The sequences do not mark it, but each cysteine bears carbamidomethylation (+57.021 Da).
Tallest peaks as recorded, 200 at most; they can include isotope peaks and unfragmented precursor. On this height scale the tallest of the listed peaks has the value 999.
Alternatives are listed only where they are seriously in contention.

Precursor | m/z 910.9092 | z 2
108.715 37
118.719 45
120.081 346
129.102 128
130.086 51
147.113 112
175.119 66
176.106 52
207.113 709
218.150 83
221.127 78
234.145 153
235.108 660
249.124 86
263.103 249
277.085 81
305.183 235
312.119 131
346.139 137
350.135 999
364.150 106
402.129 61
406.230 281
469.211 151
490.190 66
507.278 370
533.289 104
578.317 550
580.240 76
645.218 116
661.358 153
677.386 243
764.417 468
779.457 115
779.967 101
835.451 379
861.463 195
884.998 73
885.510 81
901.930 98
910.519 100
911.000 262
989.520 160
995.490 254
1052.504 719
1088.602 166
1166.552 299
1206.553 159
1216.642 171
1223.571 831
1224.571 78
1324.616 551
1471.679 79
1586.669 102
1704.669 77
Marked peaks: 147.113 = y1, 218.150 = y2, 305.183 = y3, 406.230 = y4, 507.278 = y5, 578.317 = y6, 677.386 = y7, 764.417 = y8, 835.451 = y9, 995.490 = y10, 1052.504 = y11, 1166.552 = y12, 1223.571 = y13, 1324.616 = y14, 1471.679 = y15, 235.108 = b2, 350.135 = b3, 129.102 = y1-H2O, 130.086 = y1-NH3, 1206.553 = y13-NH3, 580.240 = b5-H2O, 207.113 = a2, 221.127 = int. FT-CO, 249.124 = int. FT, 263.103 = int. FD, 346.139 = int. DFT-H2O, 364.150 = int. DFT, 120.081 = imm(F), 1224.571 = y13 isotope
Suggested sequence: SFDFTGNGCASVATTSAK (almost certain, 99%)
Modified residues: only the fixed ones; Chemical formula: C76H117N21O29S; Calculated monoisotopic mass: 1819.8047 Da; Mass error: -0.5 ppm; Explained intensity: 76%; Cleavages seen: 16 of 17; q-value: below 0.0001; Protein's organism: Toxoplasma gondii; Measured neutral mass: 1819.804 Da; Order not shown by the fragments: S1-F2

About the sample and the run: Species sampled: Toxoplasma gondii ME49. Experimental condition: strain: ME49; extract: in-gel tryptic digest. The protein sample was treated with trypsin for digestion. The experiment used Orbitrap Eclipse as its mass spectrometer.